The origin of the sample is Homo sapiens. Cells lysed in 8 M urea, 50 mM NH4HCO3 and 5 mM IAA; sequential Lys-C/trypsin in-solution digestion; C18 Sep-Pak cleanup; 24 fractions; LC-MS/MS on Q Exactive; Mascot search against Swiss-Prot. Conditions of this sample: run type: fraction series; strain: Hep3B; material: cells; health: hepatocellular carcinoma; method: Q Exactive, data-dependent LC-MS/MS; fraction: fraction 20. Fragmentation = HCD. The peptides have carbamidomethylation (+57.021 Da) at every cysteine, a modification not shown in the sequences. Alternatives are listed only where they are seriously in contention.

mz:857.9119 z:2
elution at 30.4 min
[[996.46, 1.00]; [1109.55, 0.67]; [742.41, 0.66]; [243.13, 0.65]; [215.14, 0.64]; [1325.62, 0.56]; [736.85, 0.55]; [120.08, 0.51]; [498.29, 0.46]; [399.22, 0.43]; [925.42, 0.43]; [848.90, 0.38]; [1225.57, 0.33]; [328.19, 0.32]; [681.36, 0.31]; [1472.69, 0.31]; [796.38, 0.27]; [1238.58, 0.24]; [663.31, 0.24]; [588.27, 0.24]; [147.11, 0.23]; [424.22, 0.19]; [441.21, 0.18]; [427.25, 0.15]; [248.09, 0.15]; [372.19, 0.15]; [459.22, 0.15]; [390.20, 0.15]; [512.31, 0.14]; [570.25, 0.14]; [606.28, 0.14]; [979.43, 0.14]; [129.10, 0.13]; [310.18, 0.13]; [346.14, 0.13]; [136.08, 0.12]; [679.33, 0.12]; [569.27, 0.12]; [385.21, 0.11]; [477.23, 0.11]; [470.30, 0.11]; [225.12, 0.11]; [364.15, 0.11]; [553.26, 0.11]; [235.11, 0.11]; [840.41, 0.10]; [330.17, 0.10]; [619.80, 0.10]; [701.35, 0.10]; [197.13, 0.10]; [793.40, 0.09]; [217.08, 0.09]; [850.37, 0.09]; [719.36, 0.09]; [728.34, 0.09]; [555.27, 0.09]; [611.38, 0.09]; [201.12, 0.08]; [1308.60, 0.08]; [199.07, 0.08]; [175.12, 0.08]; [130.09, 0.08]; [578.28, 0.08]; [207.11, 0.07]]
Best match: ELFSELAEDKENYK
Reliability: confident, 99%
Modified residues: none
Monoisotopic mass: 1713.8097 Da
Precursor mass error: -0.3 ppm
Explained intensity: 72%
Protein: Heat shock protein HSP 90-beta (HSP90AB1, P08238)
Position in protein: 414-427
Residues the ladder does not order: none
What each peak is:
* 120.08 = immonium F
* 129.10 = y1-H2O
* 130.09 = y1-NH3
* 136.08 = immonium Y
* 147.11 = y1
* 199.07 = int(SE-H2O)
* 207.11 = int(FS-CO)
* 215.14 = a2
* 217.08 = int(SE)
* 225.12 = b2-H2O
* 235.11 = int(FS)
* 243.13 = b2
* 310.18 = y2
* 330.17 = int(SEL)
* 346.14 = int(FSE-H2O)
* 364.15 = int(FSE)
* 372.19 = b3-H2O
* 390.20 = b3
* 424.22 = y3
* 459.22 = b4-H2O
* 477.23 = b4
* 553.26 = y4
* 555.27 = y9^2
* 578.28 = a5
* 588.27 = b5-H2O
* 606.28 = b5
* 619.80 = y10^2
* 663.31 = y11^2
* 681.36 = y5
* 701.35 = b6-H2O
* 719.36 = b6
* 736.85 = y12^2
* 793.40 = y13^2
* 796.38 = y6
* 848.90 = precursor-H2O^2
* 925.42 = y7
* 979.43 = y8-NH3
* 996.46 = y8
* 1109.55 = y9
* 1238.58 = y10
* 1308.60 = y11-NH3
* 1325.62 = y11
* 1472.69 = y12